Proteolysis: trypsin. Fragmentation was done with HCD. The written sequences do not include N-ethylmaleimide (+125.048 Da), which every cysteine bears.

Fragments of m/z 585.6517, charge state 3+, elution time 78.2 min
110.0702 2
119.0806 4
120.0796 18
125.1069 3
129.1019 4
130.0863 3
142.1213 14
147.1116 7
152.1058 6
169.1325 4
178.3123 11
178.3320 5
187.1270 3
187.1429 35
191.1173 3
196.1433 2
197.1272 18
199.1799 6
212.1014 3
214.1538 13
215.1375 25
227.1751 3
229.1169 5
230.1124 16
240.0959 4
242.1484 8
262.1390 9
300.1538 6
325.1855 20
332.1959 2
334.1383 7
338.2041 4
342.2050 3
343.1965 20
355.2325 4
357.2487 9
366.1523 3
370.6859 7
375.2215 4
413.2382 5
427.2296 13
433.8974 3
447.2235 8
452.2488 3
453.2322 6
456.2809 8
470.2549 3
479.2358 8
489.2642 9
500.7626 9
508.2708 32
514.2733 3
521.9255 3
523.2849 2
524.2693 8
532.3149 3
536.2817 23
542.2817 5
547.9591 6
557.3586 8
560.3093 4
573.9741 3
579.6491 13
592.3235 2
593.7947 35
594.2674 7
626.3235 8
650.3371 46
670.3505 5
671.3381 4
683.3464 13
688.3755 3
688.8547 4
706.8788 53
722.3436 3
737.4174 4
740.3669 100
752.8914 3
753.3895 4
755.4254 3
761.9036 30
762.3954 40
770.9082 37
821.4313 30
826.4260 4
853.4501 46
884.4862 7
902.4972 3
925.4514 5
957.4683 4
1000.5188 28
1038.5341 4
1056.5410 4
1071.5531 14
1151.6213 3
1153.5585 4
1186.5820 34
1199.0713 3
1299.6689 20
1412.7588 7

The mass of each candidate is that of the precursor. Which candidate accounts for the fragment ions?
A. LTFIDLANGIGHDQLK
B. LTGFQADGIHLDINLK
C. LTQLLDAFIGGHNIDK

C, peptide LTQLLDAFIGGHNIDK. Matched b and y ions: 4 for A, 4 for B and 27 for C.

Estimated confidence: 99%
Peak labels: immonium H = 110.0702, immonium F = 120.0796, y(1)-18 = 129.1019, y(1)-17 = 130.0863, y(1) = 147.1116, a(2) = 187.1429, b(2)-18 = 197.1272, internal LL-28 = 199.1799, internal TQ-18 = 212.1014, internal QL-28 = 214.1538, b(2) = 215.1375, internal LL = 227.1751, internal LD = 229.1169, internal TQ = 230.1124, internal QL = 242.1484, y(2) = 262.1390, internal LDA = 300.1538, b(3)-18 = 325.1855, internal AFI = 332.1959, internal DAF = 334.1383, b(3) = 343.1965, internal QLL = 355.2325, internal GGHN = 366.1523, y(7)^2+ = 370.6859, y(3) = 375.2215, internal LLDA = 413.2382, y(8)^2+ = 427.2296, internal LDAF = 447.2235, b(4) = 456.2809, y(4) = 489.2642, y(9)^2+ = 500.7626, y(14)^3+ = 514.2733, y(10)^2+ = 536.2817, y(15)^3+ = 547.9591, precursor-18^3+ = 579.6491, y(11)^2+ = 593.7947, y(5) = 626.3235, y(12)^2+ = 650.3371, y(6) = 683.3464, y(13)^2+ = 706.8788, b(7)-18 = 737.4174, y(7) = 740.3669, b(7) = 755.4254, y(14)-18^2+ = 761.9036, y(14)-17^2+ = 762.3954, y(14)^2+ = 770.9082, y(15)^2+ = 821.4313, y(8) = 853.4501, b(8)-18 = 884.4862, b(8) = 902.4972, y(9) = 1000.5188, y(10) = 1071.5531, y(11) = 1186.5820, y(12) = 1299.6689, y(13) = 1412.7588